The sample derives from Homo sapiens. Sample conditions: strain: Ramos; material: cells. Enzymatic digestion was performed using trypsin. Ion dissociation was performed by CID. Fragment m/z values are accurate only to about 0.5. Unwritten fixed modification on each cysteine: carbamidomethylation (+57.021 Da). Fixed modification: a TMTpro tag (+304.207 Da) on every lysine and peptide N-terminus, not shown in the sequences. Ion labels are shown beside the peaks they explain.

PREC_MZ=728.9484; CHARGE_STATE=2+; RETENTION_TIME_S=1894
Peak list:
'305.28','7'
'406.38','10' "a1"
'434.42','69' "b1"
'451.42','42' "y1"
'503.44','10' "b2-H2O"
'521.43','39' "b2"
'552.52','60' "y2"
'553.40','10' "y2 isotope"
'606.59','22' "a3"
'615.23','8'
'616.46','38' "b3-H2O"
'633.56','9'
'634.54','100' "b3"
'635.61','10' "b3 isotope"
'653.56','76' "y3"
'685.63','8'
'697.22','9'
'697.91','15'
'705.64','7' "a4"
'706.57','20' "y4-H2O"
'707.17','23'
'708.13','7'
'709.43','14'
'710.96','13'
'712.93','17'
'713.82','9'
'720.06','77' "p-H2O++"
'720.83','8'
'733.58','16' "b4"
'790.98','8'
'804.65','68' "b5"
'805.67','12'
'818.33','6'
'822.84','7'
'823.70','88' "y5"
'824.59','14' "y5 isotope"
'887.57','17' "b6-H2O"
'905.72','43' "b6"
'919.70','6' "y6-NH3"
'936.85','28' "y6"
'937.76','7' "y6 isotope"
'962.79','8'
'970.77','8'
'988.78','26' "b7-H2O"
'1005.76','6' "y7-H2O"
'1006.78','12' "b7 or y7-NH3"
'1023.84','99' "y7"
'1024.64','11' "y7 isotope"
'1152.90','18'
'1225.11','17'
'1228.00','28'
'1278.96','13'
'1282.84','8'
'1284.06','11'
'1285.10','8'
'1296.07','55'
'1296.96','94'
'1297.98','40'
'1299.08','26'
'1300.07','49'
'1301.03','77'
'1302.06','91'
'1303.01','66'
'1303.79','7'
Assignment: ESIVATTK
Assignment confidence: secure
Next best: none found
Modified residues: only the fixed ones
Chemical formula: C52[13C]14H115N11[15N]4O20
Monoisotopic mass: 1455.8794 Da
Error: +2.0 ppm
Intensity explained: 56%
Bond coverage: 7 of 7
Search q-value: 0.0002
Protein: Mis18-binding protein 1 (MIS18BP1, Q6P0N0)
Residues: 255-262
Species: Homo sapiens
Observed mass: 1455.882 Da
Order not fixed by the main ion series: none